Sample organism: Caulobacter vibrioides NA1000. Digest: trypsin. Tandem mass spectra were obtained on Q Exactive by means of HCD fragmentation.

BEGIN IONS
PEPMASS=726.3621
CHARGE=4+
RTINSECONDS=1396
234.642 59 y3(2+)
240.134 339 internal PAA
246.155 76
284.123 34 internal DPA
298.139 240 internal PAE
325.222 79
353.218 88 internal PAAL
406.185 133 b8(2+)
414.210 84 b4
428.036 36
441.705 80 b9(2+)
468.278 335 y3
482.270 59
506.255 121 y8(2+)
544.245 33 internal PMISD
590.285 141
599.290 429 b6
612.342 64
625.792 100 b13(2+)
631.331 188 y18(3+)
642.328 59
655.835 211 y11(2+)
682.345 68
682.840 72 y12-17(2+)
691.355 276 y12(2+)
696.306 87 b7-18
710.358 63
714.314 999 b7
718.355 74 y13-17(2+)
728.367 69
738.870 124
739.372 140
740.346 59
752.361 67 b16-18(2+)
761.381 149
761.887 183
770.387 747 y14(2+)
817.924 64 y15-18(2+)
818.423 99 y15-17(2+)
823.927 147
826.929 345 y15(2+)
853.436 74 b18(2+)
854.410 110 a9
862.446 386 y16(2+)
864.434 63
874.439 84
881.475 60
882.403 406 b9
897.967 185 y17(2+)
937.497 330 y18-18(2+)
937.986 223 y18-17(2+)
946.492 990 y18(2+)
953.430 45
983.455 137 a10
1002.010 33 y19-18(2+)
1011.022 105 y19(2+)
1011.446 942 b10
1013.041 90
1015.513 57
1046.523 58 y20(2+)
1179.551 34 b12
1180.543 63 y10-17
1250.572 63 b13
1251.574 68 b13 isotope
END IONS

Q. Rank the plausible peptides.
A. ARADGQDPAEPAALSAALGEPMISDHRR
ID confidence: 99%
Not ruled out: nothing close

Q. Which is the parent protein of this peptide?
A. NrtR DNA-binding winged helix domain-containing protein (CCNA_01517, A0A0H3C851), residues 216 to 243.